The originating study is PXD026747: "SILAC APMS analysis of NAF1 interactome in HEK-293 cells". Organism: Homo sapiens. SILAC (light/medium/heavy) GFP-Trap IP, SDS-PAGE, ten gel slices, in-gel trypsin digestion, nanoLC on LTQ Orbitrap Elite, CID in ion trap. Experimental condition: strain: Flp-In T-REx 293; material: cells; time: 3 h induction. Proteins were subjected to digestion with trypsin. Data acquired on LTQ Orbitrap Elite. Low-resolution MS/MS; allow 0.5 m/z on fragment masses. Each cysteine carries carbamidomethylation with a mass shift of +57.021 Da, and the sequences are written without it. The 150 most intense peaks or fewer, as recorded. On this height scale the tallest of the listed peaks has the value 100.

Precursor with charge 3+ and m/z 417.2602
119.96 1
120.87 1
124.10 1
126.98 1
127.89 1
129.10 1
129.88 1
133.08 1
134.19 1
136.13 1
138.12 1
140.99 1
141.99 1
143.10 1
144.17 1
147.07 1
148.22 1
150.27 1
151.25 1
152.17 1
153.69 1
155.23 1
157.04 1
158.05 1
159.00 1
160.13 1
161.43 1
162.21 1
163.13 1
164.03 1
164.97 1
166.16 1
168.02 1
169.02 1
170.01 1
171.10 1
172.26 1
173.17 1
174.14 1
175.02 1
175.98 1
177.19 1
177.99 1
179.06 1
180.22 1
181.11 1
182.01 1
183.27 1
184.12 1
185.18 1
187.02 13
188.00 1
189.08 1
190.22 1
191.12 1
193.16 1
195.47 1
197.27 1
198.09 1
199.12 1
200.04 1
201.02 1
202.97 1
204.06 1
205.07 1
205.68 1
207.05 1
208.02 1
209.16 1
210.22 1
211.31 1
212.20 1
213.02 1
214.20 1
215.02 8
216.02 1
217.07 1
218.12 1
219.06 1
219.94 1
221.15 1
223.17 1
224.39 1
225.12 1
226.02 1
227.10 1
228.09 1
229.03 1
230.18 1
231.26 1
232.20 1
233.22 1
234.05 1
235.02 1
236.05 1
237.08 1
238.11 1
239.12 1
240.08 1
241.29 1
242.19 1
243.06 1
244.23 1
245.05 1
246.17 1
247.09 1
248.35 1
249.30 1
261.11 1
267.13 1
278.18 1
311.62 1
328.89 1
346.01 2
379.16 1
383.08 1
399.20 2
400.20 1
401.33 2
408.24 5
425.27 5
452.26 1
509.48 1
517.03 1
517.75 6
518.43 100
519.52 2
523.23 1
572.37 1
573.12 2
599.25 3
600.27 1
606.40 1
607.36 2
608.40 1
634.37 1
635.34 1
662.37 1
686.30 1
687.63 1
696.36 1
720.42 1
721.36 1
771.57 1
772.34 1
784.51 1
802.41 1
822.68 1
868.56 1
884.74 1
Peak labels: a2 187.02, b2 215.02, y8(3+) 346.01, y7(2+) 425.27, y8(2+) 518.43
Candidate: DVWQVIVK(+4)PR(+6)
Estimated confidence: possible, 45%
Observed mass: 1248.759 Da